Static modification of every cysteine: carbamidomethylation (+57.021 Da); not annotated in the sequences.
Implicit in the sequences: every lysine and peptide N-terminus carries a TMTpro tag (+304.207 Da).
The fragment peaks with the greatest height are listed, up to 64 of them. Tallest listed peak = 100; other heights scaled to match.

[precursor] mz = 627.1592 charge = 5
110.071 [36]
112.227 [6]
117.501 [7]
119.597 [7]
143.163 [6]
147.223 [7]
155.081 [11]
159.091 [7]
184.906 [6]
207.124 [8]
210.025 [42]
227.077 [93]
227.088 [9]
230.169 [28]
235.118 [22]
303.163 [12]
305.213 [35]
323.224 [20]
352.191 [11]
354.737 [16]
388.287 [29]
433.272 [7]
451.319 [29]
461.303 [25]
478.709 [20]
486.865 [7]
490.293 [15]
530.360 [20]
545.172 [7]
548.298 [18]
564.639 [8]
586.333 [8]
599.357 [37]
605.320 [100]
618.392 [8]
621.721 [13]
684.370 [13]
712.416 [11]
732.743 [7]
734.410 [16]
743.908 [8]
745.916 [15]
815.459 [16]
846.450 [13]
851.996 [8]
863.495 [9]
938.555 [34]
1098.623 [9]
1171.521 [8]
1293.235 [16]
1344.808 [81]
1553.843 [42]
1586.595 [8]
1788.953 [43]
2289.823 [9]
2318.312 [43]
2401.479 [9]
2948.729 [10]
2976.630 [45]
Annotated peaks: y1 +K 451.319 | y3++ +TR 354.737 | y5 +TE 938.555 | y9++ 684.370 | y11 +SV 1553.843 | b1 +Q 433.272 | b2 +D 548.298 | b3 +G 605.320 | b5 +PL 815.459 | b7 +PK 1344.808 | imm H 110.071 | whole tag 305.213
Peptide: QDGPLPKPHSVSLNDTETRK (confident)
Elemental formula: C118[13C]21H230N32[15N]6O42; Calculated mass: 3130.7556 Da; Protein match: Vesicle-associated membrane protein-associated protein A (Vapa, Q9Z270); Protein positions: 155-174; Observed mass: 3130.760 Da; Order taken from the database: P4-L5, P6-K7, P8-H9, S10-V11, S12-D15, T16-E17, T18-R19

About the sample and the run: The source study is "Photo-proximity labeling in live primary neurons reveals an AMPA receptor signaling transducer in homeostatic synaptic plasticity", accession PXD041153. Sample: Rattus norvegicus. Photo-proximity labeling with antibody-conjugated flavin photocatalysts was used in live primary rat neurons to biotinylate and recover proteins near the GluA1 subunit of AMPA receptors. Enriched proteins were quantified by TMT multiplexed proteomics to find interactors, leading to a calcium sensor involved in homeostatic plasticity. Sample conditions: material: primary neurons. Peptides were generated by digestion with trypsin. Instrument = Orbitrap Exploris 480. The software merged each recognised isotope cluster into one peak at charge 1.